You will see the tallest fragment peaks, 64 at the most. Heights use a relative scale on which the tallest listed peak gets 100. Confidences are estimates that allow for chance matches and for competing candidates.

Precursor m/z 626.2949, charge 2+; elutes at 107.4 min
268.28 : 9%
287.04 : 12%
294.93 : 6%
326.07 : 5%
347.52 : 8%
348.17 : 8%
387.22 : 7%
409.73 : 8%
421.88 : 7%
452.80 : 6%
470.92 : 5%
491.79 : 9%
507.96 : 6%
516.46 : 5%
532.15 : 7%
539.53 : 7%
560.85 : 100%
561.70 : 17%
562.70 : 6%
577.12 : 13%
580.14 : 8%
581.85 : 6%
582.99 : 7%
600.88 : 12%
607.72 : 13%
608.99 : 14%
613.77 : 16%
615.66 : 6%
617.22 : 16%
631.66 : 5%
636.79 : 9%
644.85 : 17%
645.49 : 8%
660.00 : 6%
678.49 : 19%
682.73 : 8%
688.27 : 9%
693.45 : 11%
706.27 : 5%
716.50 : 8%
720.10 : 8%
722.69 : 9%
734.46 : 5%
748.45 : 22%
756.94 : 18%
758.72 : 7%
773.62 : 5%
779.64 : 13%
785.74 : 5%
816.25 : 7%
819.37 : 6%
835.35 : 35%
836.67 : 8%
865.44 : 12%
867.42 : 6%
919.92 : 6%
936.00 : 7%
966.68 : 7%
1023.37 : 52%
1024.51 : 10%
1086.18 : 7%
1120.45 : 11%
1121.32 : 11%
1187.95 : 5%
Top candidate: MPGMDGFEVLR
Reliability: almost certain, 99%
Elemental formula: C54H86N14O16S2
Theoretical neutral mass: 1250.5788 Da
Bonds covered: 5 of 10
Organism: Desulfovibrio falkowii
Observed mass: 1250.575 Da
Peak annotations:
268.28 : 9% (n/a)
287.04 : 12% (n/a)
294.93 : 6% (n/a)
326.07 : 5% (n/a)
347.52 : 8% (n/a)
348.17 : 8% (n/a)
387.22 : 7% (y3)
409.73 : 8% (n/a)
421.88 : 7% (n/a)
452.80 : 6% (n/a)
470.92 : 5% (n/a)
491.79 : 9% (n/a)
507.96 : 6% (n/a)
516.46 : 5% (n/a)
532.15 : 7% (b5)
539.53 : 7% (n/a)
560.85 : 100% (y10^2)
561.70 : 17% (n/a)
562.70 : 6% (n/a)
577.12 : 13% (n/a)
580.14 : 8% (n/a)
581.85 : 6% (n/a)
582.99 : 7% (n/a)
600.88 : 12% (n/a)
607.72 : 13% (n/a)
608.99 : 14% (n/a)
613.77 : 16% (n/a)
615.66 : 6% (n/a)
617.22 : 16% (precursor-H2O^2)
631.66 : 5% (n/a)
636.79 : 9% (n/a)
644.85 : 17% (n/a)
645.49 : 8% (n/a)
660.00 : 6% (n/a)
678.49 : 19% (n/a)
682.73 : 8% (n/a)
688.27 : 9% (n/a)
693.45 : 11% (n/a)
706.27 : 5% (n/a)
716.50 : 8% (n/a)
720.10 : 8% (n/a)
722.69 : 9% (n/a)
734.46 : 5% (n/a)
748.45 : 22% (n/a)
756.94 : 18% (n/a)
758.72 : 7% (n/a)
773.62 : 5% (n/a)
779.64 : 13% (n/a)
785.74 : 5% (n/a)
816.25 : 7% (n/a)
819.37 : 6% (n/a)
835.35 : 35% (y7)
836.67 : 8% (n/a)
865.44 : 12% (b8)
867.42 : 6% (n/a)
919.92 : 6% (n/a)
936.00 : 7% (n/a)
966.68 : 7% (n/a)
1023.37 : 52% (y9)
1024.51 : 10% (y9 M+1)
1086.18 : 7% (n/a)
1120.45 : 11% (y10)
1121.32 : 11% (n/a)
1187.95 : 5% (n/a)

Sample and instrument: The sample derives from Desulfovibrio falkowii. Conditions of this sample: strain: G11 (DSM 7057); material: cells; medium: heterotrophic (acetate/H2/CO2/sulphate); time: late exponential phase. Peptides were generated by digestion with trypsin. Instrument: LTQ Orbitrap, CID. Fragment tolerance: 0.5 m/z.